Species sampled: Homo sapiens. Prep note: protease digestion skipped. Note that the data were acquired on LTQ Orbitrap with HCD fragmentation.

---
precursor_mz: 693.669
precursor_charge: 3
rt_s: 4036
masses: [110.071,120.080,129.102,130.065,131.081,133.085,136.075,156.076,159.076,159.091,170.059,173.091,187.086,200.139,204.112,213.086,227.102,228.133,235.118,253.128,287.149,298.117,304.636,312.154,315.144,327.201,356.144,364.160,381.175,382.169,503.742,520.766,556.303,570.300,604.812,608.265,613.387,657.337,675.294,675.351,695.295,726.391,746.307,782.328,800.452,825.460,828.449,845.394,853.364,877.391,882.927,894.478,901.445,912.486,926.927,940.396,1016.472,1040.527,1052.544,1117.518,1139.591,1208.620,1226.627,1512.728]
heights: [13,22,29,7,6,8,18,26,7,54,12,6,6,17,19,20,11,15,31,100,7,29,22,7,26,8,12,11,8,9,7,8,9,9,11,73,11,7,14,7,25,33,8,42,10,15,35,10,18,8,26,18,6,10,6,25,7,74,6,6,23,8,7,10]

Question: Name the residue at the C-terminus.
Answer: Histidine, symbol H.

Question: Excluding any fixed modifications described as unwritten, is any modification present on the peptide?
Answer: No, none to report.

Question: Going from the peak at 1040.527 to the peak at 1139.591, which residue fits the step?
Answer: It works out to 99.064, which fits valine (V) (residue mass 99.068).

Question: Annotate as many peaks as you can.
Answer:
y1: 156.076
y2: 253.128
y3: 382.169
y5: 608.265
y5++: 304.636
y6: 695.295
y7: 782.328
y8: 853.364
y9: 940.396
y16++: 882.927
b2: 315.144
b6: 828.449
b8: 1040.527
b8++: 520.766
b9: 1139.591
b9++: 570.300
b10: 1226.627
y2-H2O: 235.118
y3-H2O: 364.160
b2-NH3: 298.117
b10-H2O: 1208.620
b10-H2O++: 604.812
a2: 287.149
a6: 800.452
internal SA-CO: 131.081
internal SA: 159.076
internal PD: 213.086
internal PE: 227.102
internal PDV: 312.154
internal PEE: 356.144
internal PRFLPD: 726.391
immonium H: 110.071
immonium F: 120.080
immonium W: 159.091

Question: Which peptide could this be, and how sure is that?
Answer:
1. WQPRFLPDVSASSPEEPH - very high, 99%

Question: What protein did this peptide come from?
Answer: Reticulophagy regulator 2 (RETREG2, Q8NC44), residues 120 to 137.

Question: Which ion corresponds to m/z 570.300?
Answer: The peak at m/z 570.300 is the ion b9++, which here means the first 9 residues (WQPRFLPDV), charge 2+.

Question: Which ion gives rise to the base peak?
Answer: m/z 253.128 = y2; the last 2 residues (PH), charge 1+.

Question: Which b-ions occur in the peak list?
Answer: b2, b6, b8, b9 and b10.